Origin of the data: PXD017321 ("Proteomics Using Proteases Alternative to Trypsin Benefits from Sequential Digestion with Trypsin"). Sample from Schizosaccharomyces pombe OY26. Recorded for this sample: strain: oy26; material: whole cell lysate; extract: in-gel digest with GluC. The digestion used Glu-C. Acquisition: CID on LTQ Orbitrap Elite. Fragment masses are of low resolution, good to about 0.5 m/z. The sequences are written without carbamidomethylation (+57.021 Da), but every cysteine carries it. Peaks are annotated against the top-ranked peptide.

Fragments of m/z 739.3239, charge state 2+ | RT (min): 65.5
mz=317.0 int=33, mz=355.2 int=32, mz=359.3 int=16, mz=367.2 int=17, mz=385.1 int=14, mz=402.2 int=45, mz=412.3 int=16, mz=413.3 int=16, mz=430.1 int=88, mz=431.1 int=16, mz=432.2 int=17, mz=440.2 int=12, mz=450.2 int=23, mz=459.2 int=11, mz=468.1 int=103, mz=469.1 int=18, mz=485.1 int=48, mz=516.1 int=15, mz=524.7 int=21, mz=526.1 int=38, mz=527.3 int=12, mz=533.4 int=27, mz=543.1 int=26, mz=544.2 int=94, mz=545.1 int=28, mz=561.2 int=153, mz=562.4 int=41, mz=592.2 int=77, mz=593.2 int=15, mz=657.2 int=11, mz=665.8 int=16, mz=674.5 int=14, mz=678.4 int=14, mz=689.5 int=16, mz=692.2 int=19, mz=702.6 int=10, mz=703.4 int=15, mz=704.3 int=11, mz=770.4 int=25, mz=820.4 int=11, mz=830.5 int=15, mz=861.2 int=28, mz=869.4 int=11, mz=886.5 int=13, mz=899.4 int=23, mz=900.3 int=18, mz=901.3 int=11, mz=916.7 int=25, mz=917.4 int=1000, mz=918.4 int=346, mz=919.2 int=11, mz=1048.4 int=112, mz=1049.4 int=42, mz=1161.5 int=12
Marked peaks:
592.2: y4
917.4: y7 +PVE
1048.4: y8 +M
524.7: y8^2
317.0: b3 +SDN
430.1: b4 +L
561.2: b5 +M
899.4: y7-18
450.2: y7-18^2
543.1: b5-18
544.2: b5-17
402.2: a4
431.1: b4 isotope
545.1: b5-17 isotope
562.4: b5 isotope
593.2: y4 isotope
918.4: y7 isotope
1049.4: y8 isotope
Best match: SDNLMPVECQRE (high)
Modified residues: only the fixed ones
Chemical formula: C58H96N18O23S2
Theoretical neutral mass: 1476.6337 Da
Mass error: -0.3 ppm
Matched intensity: 75%
Protein: Serine O-succinyltransferase (cys2, Q10341)